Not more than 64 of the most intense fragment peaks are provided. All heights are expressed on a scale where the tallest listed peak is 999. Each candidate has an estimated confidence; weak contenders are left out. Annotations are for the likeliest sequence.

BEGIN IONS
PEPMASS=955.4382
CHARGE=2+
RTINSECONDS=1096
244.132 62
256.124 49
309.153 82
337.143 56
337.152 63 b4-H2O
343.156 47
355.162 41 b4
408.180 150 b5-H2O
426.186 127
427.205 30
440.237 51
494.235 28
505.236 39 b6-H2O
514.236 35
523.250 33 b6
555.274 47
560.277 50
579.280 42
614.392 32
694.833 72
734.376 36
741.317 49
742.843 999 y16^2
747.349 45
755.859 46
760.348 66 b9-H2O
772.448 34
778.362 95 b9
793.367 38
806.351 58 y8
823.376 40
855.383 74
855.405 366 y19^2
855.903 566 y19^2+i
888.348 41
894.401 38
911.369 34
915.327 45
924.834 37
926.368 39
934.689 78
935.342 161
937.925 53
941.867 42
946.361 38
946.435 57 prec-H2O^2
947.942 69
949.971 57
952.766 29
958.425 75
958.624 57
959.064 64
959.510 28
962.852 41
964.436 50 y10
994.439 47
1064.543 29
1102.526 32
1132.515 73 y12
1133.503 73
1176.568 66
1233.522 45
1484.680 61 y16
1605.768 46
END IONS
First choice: EAPGAPPGTPASAAEDTASGR (90%)
Modified residues: none; Elemental formula: C78H124N24O32; Error: -10.2 ppm; Explained intensity: 52%; Bonds covered: 7 of 20; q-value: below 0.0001; Stretches of unproven order: E1-A2, P3-G4, P7-T9, P10-A11, S12-A13, A14-R21

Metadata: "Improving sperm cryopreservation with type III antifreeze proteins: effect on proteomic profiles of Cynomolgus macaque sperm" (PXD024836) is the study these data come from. Sample conditions: organism: Macaca fascicularis; material: sperm. Proteins were cut into peptides with trypsin. The experiment used timsTOF Pro as its mass spectrometer.